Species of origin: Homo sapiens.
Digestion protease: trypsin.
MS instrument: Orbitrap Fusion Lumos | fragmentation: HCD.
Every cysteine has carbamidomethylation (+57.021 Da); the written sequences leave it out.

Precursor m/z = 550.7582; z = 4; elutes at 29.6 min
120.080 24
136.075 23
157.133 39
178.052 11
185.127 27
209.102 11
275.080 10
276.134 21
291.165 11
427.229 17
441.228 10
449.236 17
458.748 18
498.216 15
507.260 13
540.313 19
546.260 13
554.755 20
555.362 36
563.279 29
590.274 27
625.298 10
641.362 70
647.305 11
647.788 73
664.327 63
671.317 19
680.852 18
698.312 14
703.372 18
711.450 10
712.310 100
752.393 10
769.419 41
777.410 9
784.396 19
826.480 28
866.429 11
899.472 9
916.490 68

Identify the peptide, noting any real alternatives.
HAEQERDELADEITNSASGK (99%)

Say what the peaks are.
[(712.310, "b(12)^2+"), (647.788, "b(11)^2+"), (664.327, "y(7)"), (563.279, "y(6)"), (590.274, "b(10)^2+"), (554.755, "b(9)^2+"), (449.236, "y(5)"), (498.216, "b(8)^2+"), (546.260, "parent-H2O^4+"), (209.102, "b(2)"), (647.305, "y(7)-NH3"), (291.165, "y(3)"), (777.410, "y(8)")]

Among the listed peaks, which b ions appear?
b2, b8, b9, b10, b11 and b12.